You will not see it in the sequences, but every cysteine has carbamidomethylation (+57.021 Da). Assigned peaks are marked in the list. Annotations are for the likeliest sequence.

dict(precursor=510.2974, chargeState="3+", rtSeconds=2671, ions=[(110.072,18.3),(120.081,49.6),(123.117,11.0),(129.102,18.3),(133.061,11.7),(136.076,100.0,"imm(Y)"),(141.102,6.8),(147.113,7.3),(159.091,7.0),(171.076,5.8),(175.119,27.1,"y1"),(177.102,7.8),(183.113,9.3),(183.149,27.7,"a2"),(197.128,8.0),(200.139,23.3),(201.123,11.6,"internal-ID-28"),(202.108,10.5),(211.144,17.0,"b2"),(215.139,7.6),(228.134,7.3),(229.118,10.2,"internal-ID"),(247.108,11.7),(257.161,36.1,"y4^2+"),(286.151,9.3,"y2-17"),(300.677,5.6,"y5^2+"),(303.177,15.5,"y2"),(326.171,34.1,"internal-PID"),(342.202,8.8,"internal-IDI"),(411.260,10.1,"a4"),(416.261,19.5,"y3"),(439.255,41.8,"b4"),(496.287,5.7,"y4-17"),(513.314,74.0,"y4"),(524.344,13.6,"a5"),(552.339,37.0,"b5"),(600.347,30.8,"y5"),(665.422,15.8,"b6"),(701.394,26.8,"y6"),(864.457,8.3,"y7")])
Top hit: LPIDIIYTSPLQR (99%)
Calculated monoisotopic mass: 1527.8661 Da; Intensity explained: 73%; Bonds covered: 10 of 12; From protein: phosphoglycerate mutase (2,3-diphosphoglycerate-dependent) (COPRO5265_1323, B5YA27); Order not shown by the fragments: L1-P2, I3-D4

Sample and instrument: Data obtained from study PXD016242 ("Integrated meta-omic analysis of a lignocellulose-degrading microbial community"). Sample conditions: organism: SEM1b microbial consortium (Ruminiclostridium thermocellum, Coprothermobacter proteolyticus, Methanothermobacter thermautotrophicus and others); material: cells from culture; medium: spruce cellulose medium; time: 13 h. The proteins were cleaved with trypsin. Instrument used: Q Exactive. Fragmentation used: HCD.